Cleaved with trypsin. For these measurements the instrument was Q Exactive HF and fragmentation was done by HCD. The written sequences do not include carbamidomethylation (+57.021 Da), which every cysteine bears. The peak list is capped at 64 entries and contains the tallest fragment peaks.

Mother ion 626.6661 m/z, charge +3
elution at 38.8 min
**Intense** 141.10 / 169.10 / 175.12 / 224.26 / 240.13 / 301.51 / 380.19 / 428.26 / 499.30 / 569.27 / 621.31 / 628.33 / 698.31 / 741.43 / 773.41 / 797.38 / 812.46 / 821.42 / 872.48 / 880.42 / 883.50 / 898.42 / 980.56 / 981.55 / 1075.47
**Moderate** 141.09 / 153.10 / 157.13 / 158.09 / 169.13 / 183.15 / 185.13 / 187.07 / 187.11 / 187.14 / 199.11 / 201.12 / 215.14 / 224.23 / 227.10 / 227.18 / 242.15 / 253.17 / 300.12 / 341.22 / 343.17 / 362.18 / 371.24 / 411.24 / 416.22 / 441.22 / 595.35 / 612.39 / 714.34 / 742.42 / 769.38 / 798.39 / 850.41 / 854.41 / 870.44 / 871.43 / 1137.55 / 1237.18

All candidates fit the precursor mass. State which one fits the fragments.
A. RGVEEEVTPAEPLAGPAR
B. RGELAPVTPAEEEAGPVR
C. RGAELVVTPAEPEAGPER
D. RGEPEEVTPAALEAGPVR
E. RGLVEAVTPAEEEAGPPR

RGEPEEVTPAALEAGPVR, choice D. Matched fragment ions of the b and y series: 1 for A, 6 for B, 1 for C, 15 for D and 1 for E.

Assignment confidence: 99%
Identified fragments: 141.10 [PA-CO internal], 157.13 [AL-CO internal], 158.09 [y1-NH3], 169.10 [PA internal], 175.12 [y1], 185.13 [AL internal], 187.07 [GE internal], 199.11 [TP internal], 201.12 [VT internal], 227.10 [EP internal], 240.13 [PAA internal], 343.17 [b3], 371.24 [y3], 411.24 [y4-NH3], 428.26 [y4], 499.30 [y5], 569.27 [b5], 628.33 [y6], 698.31 [b6], 741.43 [y7], 769.38 [a7], 797.38 [b7], 812.46 [y8], 880.42 [b8-H2O], 883.50 [y9], 898.42 [b8], 980.56 [y10], 1137.55 [b11]